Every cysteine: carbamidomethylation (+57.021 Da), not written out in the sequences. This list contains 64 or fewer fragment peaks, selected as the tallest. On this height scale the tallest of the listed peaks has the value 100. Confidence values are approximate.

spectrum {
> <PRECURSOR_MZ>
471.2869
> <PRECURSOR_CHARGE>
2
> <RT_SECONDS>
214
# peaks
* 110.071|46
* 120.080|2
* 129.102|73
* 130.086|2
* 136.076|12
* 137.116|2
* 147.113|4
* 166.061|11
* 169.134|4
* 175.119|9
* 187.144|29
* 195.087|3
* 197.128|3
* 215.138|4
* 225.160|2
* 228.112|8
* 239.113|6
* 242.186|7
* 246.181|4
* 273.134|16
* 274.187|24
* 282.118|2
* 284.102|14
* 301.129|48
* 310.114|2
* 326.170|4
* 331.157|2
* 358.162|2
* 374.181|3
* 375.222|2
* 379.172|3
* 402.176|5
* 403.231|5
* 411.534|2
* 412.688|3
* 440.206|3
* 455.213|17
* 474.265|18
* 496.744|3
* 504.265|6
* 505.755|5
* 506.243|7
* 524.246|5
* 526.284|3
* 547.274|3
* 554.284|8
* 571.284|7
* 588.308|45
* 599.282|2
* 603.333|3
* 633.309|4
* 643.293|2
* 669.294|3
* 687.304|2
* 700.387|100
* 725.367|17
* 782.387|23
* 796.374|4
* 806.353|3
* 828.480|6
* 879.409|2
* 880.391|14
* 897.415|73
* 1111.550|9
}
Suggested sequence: IKPVEEVK
How sure: very strong
PTMs: none | Precursor mass error: -0.1 ppm | Precursor neutral mass: 940.559 Da
Fragment annotation:
* 700.387 = y6
* 129.102 = y1-H2O
* 242.186 = b2
* 828.480 = y7
* 504.265 = y4
* 246.181 = y2
* 147.113 = y1
* 603.333 = y5
* 130.086 = y1-NH3
* 225.160 = b2-NH3
* 375.222 = y3

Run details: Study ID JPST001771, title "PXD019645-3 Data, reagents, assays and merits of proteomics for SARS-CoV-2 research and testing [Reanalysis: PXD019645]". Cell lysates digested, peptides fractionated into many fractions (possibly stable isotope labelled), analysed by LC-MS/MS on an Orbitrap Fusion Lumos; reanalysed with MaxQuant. Recorded for this sample: material: cells. Protease for the digest: trypsin. The instrument in this experiment was Orbitrap Fusion Lumos.